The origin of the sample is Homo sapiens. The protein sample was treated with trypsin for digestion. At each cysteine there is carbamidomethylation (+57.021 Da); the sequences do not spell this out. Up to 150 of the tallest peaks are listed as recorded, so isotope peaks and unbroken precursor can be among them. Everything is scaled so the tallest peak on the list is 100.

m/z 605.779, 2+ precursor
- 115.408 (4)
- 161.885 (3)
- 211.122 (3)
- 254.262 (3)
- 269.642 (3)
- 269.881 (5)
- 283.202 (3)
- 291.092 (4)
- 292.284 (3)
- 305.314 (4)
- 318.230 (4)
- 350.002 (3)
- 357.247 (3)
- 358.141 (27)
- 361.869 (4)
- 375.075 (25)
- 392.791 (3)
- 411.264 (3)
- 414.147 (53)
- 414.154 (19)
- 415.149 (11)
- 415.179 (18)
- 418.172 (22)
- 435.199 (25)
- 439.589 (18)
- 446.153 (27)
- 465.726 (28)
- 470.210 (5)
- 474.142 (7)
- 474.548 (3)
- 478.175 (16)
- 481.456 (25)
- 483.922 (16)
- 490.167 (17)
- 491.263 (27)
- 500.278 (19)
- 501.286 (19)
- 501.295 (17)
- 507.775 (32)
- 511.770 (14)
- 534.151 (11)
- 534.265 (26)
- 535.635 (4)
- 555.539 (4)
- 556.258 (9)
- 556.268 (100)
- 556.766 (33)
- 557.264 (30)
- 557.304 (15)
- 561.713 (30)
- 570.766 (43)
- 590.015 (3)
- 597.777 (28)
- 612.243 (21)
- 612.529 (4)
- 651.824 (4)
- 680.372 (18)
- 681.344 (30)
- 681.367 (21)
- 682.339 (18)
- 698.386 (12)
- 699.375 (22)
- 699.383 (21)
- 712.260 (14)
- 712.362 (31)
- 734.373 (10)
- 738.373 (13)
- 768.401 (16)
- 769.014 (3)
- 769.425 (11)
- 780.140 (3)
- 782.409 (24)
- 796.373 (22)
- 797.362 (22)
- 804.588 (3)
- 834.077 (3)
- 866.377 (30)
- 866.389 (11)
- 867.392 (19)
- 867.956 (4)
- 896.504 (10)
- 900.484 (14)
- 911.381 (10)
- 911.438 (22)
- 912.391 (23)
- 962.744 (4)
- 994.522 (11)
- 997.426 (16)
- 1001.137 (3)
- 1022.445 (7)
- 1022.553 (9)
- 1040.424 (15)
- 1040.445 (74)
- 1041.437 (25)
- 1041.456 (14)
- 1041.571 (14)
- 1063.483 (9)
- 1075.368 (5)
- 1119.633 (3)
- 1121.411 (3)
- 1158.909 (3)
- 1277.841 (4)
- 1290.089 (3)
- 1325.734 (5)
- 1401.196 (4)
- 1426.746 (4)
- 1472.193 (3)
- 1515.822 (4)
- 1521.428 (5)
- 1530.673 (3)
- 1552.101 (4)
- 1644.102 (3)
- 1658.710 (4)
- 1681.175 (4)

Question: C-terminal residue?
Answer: R, arginine.

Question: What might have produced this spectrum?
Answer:
  AVEDDFVEMR (99%)

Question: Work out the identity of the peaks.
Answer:
  1040.445 y8
  681.344 y5
  534.265 y4
  435.199 y3
  418.172 y3-NH3
  796.373 y6
  415.179 b4
  1041.456 y8 isotope
  911.381 y7

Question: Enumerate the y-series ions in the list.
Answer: y3, y4, y5, y6, y7 and y8.

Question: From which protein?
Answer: Mini-chromosome maintenance complex-binding protein (MCMBP, Q9BTE3), residues 572 to 581.

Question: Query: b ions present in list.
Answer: b4.

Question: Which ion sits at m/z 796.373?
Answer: m/z 796.373 represents y6, namely the last 6 residues (DFVEMR), charge 1+.